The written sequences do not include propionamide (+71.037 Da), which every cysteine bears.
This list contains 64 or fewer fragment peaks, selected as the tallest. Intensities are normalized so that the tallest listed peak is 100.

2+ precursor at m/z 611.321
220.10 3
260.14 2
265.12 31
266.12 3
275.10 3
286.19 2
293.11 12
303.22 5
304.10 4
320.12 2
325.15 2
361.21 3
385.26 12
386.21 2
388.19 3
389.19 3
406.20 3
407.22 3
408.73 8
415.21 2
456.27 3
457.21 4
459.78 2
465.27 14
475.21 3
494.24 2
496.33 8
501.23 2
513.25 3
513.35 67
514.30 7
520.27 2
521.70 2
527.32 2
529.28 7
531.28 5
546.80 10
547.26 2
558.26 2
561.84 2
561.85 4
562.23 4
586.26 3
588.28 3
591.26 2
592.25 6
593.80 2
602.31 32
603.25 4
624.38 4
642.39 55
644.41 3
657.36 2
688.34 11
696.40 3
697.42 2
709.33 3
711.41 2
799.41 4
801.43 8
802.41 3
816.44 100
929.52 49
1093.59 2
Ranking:
  EYLCEPLRK (confident, 99%)
Chemical formula: C54H88N14O16S; Calculated mass: 1220.6223 Da; Matched intensity: 73%; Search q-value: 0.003; Measured neutral mass: 1220.627 Da; Order taken from the database: P6-L7, R8-K9
What each peak is:
265.12: a2
275.10: b2-H2O
293.11: b2
303.22: y2
304.10: int(CE)
388.19: b3-H2O
406.20: b3
408.73: y6^2
456.27: y7-H2O^2
465.27: y7^2
496.33: y4-NH3
513.35: y4
546.80: y8^2
562.23: b4-H2O
602.31: precursor-H2O^2
624.38: y5-H2O
642.39: y5
799.41: y6-NH3
816.44: y6
929.52: y7

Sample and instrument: The sample was prepared from Homo sapiens. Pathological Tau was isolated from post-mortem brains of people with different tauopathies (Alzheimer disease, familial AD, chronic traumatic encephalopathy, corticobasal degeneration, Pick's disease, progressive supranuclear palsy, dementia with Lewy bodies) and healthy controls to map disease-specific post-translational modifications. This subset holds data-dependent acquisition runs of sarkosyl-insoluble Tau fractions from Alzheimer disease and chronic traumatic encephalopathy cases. Sample details: material: cerebral cortex; clinical group: Alzheimer disease; extract: sarkosyl-insoluble fraction. Peptides were generated by digestion with trypsin. The data come from timsTOF Pro.